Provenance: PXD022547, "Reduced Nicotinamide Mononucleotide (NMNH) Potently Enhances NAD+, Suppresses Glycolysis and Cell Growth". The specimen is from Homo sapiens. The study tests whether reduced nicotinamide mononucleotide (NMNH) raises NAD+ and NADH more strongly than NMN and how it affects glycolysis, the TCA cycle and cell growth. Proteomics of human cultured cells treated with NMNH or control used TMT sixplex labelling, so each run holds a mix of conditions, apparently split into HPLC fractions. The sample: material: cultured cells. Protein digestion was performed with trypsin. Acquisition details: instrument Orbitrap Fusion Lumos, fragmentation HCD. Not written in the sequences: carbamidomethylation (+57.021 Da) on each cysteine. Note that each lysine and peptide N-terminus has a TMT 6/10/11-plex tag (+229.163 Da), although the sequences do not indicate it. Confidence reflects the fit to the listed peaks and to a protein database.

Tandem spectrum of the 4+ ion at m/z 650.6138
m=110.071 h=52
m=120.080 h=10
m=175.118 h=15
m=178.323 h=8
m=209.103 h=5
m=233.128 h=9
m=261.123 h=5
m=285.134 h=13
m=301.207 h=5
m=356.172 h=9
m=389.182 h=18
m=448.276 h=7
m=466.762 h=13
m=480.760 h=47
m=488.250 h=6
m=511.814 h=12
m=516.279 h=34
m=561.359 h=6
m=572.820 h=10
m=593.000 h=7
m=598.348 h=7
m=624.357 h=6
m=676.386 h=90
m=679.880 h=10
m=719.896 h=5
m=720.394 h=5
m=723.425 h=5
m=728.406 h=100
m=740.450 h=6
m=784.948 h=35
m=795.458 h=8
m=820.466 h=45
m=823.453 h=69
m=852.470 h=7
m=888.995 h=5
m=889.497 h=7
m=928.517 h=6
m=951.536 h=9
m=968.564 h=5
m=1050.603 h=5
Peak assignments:
- y12²⁺, 728.406
- b4, 676.386
- b5, 823.453
- Imm-H, 110.071
- b6²⁺, 480.760
- y14²⁺, 820.466
- y13²⁺, 784.948
- b7²⁺, 516.279
- internal PYQ, 389.182
- y1, 175.118
- internal FH, 285.134
- Imm-F, 120.080
- y11²⁺, 679.880
- b8²⁺, 572.820
- y8-NH3, 951.536
- internal PY-CO, 233.128
- internal FHA, 356.172
- a5, 795.458
- y7-NH3, 852.470
- y10²⁺, 598.348
- y15³⁺, 593.000
- b2, 448.276
- y15²⁺ 13C, 889.497
- internal PYQV, 488.250
- b3, 561.359
- y6, 740.450
- y5-NH3, 624.357
- y9-NH3, 1050.603
- y6-NH3, 723.425
- internal HA, 209.103
- internal PY, 261.123
- y8, 968.564
- y12-NH3²⁺ 13C, 720.394
- y12-NH3²⁺, 719.896
- b1, 301.207
- y15²⁺, 888.995
Top candidate: AFLDFHALPYQVVEVNPVRR, high
Bond coverage: 13 of 19
Protein match: Prostaglandin E synthase 2 (PTGES2, Q9H7Z7)
Position in protein: 118-137
Species: Homo sapiens
Neutral mass: 2598.426 Da
Order taken from the database: Q11-V12, V13-E14, V15-R19